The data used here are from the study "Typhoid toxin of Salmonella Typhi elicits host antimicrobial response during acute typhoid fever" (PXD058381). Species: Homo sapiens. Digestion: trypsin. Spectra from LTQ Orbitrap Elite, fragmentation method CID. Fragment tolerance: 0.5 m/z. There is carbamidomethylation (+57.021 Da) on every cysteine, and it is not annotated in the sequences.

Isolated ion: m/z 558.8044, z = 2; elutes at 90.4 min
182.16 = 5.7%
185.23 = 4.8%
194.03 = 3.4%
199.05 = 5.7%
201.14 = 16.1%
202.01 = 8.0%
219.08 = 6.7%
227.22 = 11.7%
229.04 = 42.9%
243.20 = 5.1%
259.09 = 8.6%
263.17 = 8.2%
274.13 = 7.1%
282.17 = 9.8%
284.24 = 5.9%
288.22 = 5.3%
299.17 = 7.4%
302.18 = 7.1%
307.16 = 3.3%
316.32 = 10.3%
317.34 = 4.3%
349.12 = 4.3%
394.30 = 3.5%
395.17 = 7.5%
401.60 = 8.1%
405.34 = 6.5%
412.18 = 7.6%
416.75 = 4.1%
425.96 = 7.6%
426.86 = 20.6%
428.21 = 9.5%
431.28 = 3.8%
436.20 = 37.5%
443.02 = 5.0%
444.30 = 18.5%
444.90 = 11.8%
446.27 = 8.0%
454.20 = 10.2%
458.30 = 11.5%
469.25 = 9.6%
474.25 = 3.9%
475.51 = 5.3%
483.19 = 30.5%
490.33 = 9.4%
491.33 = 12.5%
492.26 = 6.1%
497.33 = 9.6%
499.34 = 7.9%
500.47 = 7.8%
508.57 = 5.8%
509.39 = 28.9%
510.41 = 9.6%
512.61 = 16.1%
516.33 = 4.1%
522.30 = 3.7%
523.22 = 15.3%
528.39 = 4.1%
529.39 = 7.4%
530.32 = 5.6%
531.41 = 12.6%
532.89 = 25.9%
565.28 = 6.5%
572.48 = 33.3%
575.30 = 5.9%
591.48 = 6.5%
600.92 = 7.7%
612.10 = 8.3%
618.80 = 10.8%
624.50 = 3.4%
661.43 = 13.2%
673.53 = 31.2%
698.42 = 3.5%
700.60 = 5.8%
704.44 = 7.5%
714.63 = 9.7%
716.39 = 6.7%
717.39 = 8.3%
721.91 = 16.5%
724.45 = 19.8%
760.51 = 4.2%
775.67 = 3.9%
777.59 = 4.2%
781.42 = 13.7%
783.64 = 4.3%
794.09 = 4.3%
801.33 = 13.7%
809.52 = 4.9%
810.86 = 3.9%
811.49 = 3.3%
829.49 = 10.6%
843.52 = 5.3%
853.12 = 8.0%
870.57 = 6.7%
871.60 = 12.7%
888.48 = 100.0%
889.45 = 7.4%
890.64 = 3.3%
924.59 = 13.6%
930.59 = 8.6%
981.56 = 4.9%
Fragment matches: 458.30 = y4+ | 572.48 = y5+ | 673.53 = y6+ | 801.33 = y7+ | 888.48 = y8+ | 444.90 = y8++ | 509.39 = y9++ | 229.04 = b2+ | 316.32 = b3+ | 444.30 = b4+ | 716.39 = b7+ | 829.49 = b8+ | 870.57 = y8-H2O+ | 924.59 = b9-H2O+ | 201.14 = a2+ | 889.45 = y8+ isotope
Peptide: VESQTNGIIR
Match probability: 99%
Chemical formula: C46H81N15O17
Explained intensity: 34%
Bond coverage: 8 of 9
Source protein: Ovalbumin (SERPINB14, P01012)
Species: Gallus gallus
Specificity: one end was not made by the enzyme
Order not shown by the fragments: I9-R10